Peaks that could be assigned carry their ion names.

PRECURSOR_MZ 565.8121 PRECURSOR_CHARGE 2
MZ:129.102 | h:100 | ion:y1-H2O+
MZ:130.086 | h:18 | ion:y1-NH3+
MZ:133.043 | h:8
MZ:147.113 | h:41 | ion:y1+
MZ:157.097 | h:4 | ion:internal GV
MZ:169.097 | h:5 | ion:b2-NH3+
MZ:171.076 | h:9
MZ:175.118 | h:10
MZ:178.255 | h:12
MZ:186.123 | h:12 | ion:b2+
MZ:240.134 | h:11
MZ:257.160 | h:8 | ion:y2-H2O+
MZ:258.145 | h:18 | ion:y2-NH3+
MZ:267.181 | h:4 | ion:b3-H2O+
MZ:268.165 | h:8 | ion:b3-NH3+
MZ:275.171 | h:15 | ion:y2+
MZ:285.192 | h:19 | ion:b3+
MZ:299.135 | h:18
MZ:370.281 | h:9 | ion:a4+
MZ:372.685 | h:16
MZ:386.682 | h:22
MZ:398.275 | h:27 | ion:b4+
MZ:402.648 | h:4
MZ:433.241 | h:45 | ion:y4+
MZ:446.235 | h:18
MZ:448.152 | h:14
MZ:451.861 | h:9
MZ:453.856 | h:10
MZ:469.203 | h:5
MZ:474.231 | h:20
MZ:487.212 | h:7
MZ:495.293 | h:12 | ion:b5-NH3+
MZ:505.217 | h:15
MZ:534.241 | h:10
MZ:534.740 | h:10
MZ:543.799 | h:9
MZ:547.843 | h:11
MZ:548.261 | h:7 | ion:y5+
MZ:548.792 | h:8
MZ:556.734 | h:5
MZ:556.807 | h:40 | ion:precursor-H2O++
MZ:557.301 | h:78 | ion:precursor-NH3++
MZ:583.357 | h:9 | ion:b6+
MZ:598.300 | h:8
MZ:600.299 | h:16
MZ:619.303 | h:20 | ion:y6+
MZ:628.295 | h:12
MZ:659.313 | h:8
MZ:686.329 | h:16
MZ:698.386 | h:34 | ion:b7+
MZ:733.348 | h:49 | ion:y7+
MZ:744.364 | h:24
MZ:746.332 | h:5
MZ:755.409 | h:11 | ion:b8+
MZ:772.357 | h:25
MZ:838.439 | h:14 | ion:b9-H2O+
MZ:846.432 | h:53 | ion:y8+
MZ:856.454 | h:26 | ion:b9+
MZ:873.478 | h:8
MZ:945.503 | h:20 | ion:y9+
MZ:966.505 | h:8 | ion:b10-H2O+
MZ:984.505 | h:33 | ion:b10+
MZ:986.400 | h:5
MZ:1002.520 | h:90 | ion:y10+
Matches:
1. KGVLNADGTQK - 99%
Modifications: none
Error: +0.5 ppm
Backbone bonds with an ion: 10 of 10
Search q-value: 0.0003
Protein match: Ferroxidase HEPHL1 (HEPHL1, Q6MZM0)
Position in protein: 563-573
Observed mass: 1129.610 Da
Residues whose order the peaks leave open: none

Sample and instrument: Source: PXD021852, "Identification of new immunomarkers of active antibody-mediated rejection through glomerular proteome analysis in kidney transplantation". The sample was prepared from Homo sapiens. Sample details: material: laser-microdissected glomeruli from FFPE kidney allograft biopsy. The enzyme used for digestion was trypsin. Spectrometer: Orbitrap Fusion Lumos.